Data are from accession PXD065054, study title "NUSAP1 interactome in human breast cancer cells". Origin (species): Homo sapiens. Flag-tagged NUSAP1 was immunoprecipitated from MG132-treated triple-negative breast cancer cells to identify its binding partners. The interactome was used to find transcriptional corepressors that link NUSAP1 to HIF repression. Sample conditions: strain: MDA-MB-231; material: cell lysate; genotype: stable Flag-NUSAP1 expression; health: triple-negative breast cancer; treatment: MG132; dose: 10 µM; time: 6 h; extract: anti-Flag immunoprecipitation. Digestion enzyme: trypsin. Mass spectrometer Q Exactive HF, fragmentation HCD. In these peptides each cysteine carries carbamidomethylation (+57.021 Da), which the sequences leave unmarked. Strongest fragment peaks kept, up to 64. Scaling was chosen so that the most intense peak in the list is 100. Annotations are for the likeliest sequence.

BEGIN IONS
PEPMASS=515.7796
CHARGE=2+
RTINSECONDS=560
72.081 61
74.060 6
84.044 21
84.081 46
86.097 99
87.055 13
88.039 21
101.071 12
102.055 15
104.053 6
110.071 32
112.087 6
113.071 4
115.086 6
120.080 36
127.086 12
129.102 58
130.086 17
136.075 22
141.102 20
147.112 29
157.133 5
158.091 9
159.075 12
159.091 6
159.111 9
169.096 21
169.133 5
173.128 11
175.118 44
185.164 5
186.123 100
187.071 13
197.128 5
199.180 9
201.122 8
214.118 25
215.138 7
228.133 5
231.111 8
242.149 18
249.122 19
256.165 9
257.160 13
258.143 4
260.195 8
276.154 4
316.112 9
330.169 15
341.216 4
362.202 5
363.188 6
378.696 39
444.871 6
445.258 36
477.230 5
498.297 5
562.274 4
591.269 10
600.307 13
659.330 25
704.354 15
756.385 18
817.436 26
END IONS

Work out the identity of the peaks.
- 147.11: y1
- 276.15: y2
- 363.19: y3
- 477.23: y4
- 591.27: y5
- 704.35: y6
- 817.44: y7
- 214.12: b2
- 129.10: y1-18
- 130.09: y1-17
- 258.14: y2-18
- 87.06: a1
- 186.12: a2
- 341.22: LLN internal
- 72.08: imm(V)
- 84.04: imm(E-18)
- 84.08: imm(K-17)
- 86.10: imm(L/I)
- 102.06: imm(E)

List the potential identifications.
1) NVLLNNSEK - high, 99%

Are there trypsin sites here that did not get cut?
None present.

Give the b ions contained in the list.
b2.